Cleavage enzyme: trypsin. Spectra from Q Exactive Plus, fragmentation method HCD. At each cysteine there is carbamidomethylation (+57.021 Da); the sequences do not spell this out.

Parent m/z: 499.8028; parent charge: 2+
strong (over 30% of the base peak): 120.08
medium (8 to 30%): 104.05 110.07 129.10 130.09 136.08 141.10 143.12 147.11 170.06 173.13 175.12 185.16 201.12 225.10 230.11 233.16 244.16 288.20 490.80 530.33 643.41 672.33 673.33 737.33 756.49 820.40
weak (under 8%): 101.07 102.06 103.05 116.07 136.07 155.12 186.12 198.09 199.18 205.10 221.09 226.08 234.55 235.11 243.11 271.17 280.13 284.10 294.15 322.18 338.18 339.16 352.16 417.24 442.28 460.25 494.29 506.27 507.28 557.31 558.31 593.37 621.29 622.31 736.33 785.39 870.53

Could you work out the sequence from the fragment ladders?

Given a precursor m/z of 499.8028 and a charge of 2+, the neutral mass equals 997.591 Da.

y series | from C-terminus | start H2O + H+ (19.018):
y1 175.12: +156.10 = R
y2 288.20: +113.08 = L/I
y3 417.24: +129.04 = E
y4 530.33: +113.09 = L/I
y5 643.41: +113.08 = L/I
y6 756.49: +113.08 = L/I
y7 870.53: +114.04 = N
Gap between the last y ion and the whole peptide (MH+): 128.07 = Q

The matching sequence is QNLLLELR, which has a calculated mass of 997.592 Da. The masses do not tell L from I, so that choice is not read from the ladders.

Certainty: near certain, 99%
Peaks accounted for:
* 530.33 = y4
* 288.20 = y2
* 175.12 = y1
* 643.41 = y5
* 490.80 = prec-H2O^2
* 756.49 = y6
* 225.10 = b2-H2O
* 226.08 = b2-NH3
* 101.07 = a1
* 339.16 = b3-NH3
* 102.06 = imm. E
* 870.53 = y7
* 243.11 = b2
* 271.17 = y2-NH3
* 417.24 = y3
* 338.18 = b3-H2O